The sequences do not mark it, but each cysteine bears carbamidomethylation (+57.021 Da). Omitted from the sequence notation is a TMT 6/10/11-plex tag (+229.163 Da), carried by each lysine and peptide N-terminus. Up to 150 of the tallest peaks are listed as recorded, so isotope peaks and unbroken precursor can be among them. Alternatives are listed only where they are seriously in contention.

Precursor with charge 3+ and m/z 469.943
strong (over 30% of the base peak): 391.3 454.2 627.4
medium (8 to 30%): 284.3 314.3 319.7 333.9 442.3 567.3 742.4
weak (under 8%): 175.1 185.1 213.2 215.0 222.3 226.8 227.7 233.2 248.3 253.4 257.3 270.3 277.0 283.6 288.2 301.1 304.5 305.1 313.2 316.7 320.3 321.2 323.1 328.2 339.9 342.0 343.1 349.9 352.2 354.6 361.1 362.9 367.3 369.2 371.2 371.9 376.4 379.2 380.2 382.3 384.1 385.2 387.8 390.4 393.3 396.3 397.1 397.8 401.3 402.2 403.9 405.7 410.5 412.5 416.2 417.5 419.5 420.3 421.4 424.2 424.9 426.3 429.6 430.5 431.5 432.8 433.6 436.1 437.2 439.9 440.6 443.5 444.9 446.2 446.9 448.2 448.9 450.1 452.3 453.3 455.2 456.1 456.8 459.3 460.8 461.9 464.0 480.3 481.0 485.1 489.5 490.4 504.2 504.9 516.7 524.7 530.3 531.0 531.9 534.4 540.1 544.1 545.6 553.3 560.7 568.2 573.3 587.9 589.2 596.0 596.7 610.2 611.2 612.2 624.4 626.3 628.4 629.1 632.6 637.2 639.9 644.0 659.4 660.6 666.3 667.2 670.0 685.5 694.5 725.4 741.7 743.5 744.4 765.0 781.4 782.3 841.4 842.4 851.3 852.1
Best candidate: SHLVDPEILR
Estimated probability: 99%
PTMs: only the fixed ones
Calculated mass: 1406.8085 Da
Intensity explained: 69%
Backbone bonds with an ion: 7 of 9
Species: Homo sapiens
Measured neutral mass: 1406.807 Da
Fragment ions: [(227.7, "b(2)^2"), (284.3, "b(3)^2"), (314.3, "y(5)^2"), (333.9, "b(4)^2"), (371.9, "y(6)^2"), (391.3, "b(5)^2"), (401.3, "y(3)"), (402.2, "y(3)+i"), (454.2, "b(2)"), (455.2, "b(2)+i"), (504.2, "b(7)^2"), (530.3, "y(4)"), (560.7, "b(8)^2"), (567.3, "b(3)"), (568.2, "b(3)+i"), (627.4, "y(5)"), (628.4, "y(5)+i"), (666.3, "b(4)"), (667.2, "b(4)+i"), (742.4, "y(6)"), (743.5, "y(6)+i"), (781.4, "b(5)"), (841.4, "y(7)"), (842.4, "y(7)+i")]

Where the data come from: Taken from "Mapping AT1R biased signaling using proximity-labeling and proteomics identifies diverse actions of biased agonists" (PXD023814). Organism of origin: Homo sapiens. Sample conditions: material: cells (streptavidin-enriched proximity-labeled proteins); genotype: doxycycline-inducible AT1R-APEX overexpression; extract: biotin-streptavidin enrichment; method: TMT multiplexed labeling, Orbitrap. Protease for the digest: trypsin. Peptide fragmentation: CID. Fragment masses are of low resolution, good to about 0.5 m/z.